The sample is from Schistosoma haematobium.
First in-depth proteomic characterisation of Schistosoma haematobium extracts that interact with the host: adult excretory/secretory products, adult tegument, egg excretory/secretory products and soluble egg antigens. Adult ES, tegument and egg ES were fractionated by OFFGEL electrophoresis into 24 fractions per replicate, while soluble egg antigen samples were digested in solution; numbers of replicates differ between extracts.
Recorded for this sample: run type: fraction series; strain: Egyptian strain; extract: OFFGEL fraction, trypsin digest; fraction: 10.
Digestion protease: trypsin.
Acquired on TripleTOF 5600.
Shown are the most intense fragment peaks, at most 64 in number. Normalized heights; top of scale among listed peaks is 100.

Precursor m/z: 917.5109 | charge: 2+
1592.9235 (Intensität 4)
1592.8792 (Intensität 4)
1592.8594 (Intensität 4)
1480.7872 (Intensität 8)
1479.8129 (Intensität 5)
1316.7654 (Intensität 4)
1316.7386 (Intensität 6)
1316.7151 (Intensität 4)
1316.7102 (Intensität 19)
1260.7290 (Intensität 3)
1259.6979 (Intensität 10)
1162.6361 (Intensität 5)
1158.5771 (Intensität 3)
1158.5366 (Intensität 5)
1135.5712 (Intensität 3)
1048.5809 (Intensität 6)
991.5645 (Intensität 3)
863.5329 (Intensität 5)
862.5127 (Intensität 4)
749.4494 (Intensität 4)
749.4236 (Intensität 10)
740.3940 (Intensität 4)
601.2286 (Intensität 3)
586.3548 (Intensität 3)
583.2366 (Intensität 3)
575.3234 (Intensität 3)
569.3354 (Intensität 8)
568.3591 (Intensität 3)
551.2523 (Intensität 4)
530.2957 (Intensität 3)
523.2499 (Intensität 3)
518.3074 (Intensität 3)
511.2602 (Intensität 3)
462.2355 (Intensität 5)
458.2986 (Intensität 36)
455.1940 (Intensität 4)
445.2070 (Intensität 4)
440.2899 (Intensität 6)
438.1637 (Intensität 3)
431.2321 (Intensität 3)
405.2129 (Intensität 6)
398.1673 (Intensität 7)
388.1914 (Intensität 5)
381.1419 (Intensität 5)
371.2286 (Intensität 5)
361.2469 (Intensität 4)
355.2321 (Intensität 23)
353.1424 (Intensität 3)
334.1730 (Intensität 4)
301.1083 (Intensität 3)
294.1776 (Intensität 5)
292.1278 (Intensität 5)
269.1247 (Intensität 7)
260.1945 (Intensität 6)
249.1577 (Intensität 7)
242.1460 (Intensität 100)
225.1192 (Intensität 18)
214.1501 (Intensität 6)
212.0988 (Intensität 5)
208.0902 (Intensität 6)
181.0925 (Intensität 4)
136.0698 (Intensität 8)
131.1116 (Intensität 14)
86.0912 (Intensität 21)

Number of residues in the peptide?
16 residues long.

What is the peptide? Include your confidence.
{"LQIYGPNGEIYQPTLK": "very strong, 99%"}

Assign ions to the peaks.
225.12 [b2-NH3]; 242.15 [b2]; 260.19 [y2]; 269.12 [int(GPN)]; 355.23 [b3]; 361.25 [y3]; 398.17 [int(PNGE)]; 405.21 [int(QIY)]; 431.23 [int(IYGP)]; 440.29 [y4-H2O]; 458.30 [y4]; 462.24 [int(QIYG)]; 518.31 [b4]; 568.36 [y5-H2O]; 569.34 [y5-NH3]; 575.32 [b5]; 586.35 [y5]; 740.39 [y13^2]; 749.42 [y6]; 862.51 [y7]; 991.56 [y8]; 1048.58 [y9]; 1162.64 [y10]; 1316.71 [y12]; 1592.86 [y14]